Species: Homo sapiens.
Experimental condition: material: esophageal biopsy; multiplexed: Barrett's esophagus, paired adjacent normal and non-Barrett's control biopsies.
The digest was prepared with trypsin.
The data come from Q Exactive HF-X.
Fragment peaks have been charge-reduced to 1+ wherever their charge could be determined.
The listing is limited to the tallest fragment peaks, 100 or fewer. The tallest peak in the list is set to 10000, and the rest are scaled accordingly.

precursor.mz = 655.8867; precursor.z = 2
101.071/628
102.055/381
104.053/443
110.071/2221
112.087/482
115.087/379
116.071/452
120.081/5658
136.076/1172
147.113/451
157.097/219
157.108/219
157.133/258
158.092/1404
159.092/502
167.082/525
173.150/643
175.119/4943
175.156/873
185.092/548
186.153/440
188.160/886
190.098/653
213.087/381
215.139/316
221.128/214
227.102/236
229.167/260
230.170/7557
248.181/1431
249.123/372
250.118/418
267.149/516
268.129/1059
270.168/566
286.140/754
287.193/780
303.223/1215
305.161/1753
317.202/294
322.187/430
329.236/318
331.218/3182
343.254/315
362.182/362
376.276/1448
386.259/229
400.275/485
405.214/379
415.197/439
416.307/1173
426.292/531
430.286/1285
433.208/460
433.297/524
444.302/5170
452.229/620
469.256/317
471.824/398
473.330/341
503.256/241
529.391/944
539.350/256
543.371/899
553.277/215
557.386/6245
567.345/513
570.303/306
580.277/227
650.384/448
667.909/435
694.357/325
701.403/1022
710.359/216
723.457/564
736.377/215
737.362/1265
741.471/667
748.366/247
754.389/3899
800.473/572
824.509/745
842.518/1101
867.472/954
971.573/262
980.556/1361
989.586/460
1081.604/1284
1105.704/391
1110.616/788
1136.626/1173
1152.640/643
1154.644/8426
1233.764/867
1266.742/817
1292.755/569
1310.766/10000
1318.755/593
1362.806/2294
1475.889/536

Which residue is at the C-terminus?
Arginine [R].

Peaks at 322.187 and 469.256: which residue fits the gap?
Taking the difference yields 147.069, in agreement with phenylalanine (F), residue mass 147.068.

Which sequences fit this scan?
[TMT6plex]-TLIPSTFFR
Conf.: high

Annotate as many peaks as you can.
immonium R-NH3 112.087 | immonium F 120.081 | internal PS-CO 157.097 | y1-H2O 157.108 | y1-NH3 158.092 | internal PS-H2O 167.082 | y1 175.119 | internal PS 185.092 | internal TF-CO 221.128 | intact tag 230.170 | internal TF 249.123 | internal PST-H2O 268.129 | internal PST 286.140 | a1 303.223 | y2-NH3 305.161 | y2 322.187 | b1 331.218 | a2 416.307 | b2-H2O 426.292 | internal PSTF 433.208 | b2 444.302 | y3-NH3 452.229 | y3 469.256 | a3 529.391 | y4-NH3 553.277 | b3 557.386 | y4 570.303 | internal PSTFF 580.277 | b5-H2O 723.457 | y6-H2O 736.377 | y6-NH3 737.362 | b5 741.471 | y6 754.389 | b6-H2O 824.509 | b6 842.518 | y7 867.472 | b7-H2O 971.573 | y8 980.556 | b7 989.586 | precursor 1310.766

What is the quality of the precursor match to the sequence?
The error is -0.7 ppm relative to the theoretical m/z of 655.8871.

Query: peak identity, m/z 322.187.
The signal at m/z 322.187 is annotated y2: the last 2 residues (FR), charge 1+.